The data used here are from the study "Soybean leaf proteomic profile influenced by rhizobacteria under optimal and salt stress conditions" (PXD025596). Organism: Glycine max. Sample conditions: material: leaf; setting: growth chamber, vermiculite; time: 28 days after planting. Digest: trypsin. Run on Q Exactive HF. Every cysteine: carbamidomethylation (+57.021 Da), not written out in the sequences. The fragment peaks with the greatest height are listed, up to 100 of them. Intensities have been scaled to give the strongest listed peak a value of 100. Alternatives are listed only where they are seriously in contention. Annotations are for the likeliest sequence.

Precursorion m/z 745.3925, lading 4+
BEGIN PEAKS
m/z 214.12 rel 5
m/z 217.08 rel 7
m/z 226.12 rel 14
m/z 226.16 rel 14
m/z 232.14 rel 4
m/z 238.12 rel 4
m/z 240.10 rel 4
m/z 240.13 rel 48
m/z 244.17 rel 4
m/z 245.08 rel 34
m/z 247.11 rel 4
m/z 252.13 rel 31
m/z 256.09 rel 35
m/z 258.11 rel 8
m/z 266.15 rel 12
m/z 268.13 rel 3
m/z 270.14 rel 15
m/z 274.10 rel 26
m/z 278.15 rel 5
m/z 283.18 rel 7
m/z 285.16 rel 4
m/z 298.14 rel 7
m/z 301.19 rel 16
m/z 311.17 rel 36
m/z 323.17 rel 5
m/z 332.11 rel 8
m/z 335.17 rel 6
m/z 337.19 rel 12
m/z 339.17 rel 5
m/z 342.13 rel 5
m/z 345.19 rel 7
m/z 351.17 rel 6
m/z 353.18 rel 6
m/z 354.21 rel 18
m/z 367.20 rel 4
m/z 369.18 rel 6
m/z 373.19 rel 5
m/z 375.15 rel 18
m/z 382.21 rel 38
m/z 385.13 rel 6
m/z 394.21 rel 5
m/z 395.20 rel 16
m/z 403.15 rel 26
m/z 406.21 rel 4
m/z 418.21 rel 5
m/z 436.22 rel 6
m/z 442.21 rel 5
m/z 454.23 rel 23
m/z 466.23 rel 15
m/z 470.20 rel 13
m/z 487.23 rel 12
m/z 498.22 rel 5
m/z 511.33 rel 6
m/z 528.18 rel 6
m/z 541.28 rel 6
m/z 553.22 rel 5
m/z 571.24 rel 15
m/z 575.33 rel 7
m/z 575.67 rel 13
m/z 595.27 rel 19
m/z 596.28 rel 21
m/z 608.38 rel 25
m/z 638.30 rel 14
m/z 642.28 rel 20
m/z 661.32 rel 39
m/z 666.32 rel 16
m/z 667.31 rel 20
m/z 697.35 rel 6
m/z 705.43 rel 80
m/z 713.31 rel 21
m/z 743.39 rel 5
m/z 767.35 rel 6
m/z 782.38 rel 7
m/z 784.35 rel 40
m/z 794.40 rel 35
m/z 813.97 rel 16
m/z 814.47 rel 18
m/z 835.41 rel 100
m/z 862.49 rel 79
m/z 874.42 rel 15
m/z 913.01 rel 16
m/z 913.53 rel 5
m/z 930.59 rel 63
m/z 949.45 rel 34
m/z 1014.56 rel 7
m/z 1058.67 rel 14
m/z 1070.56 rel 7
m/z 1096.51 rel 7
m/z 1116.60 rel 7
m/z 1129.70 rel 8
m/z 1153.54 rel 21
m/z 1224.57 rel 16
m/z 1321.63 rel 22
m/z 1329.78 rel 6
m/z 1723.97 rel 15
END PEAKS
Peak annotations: y2+ +PK (244.17); y3+ +G (301.19); y5+ +PI (511.33); y6+ +P (608.38); y7+ +P (705.43); y9+ +PK (930.59); y10+ +K (1058.67); y11+ +A (1129.70); y13+ +AE (1329.78); y16++ +PAE (813.97); y17+ +P (1723.97); y17++ (862.49); y17+++ (575.33); y18++ +T (913.01); b3+ +ASD (274.10); b4+ +E (403.15); b6+ +PA (571.24); b7+ +A (642.28); b8+ +A (713.31); b9+ +A (784.35); y2-H2O+ (226.16); y3-H2O+ (283.18); b3-H2O+ (256.09); b4-H2O+ (385.13); b6-H2O+ (553.22); a4+ (375.15); int AAA (214.12); int PAA (240.13); int PAT-H2O (252.13); int PPA (266.15); int PAT (270.14); int AAAA (285.16); int EPA (298.14); int PAAA (311.17); int SDE (332.11); int DEP (342.13); int TPPA (367.20); int EPAA (369.18); int PAAAA (382.21); int PPAE (395.20); int PPAEA (466.23); int PPAEAE (595.27); y17+++ iso1 (575.67); y16++ iso1 (814.47)
ID: ASDEPAAAAPATTTPPAEAEAKPKPPPIGPK
P(correct): 99%
Theoretical neutral mass: 2977.5397 Da; Intensity explained: 57%; Bond coverage: 18 of 30; Source protein: Uncharacterized protein (LOC100526993, C6T2Z2); Position in protein: 39-69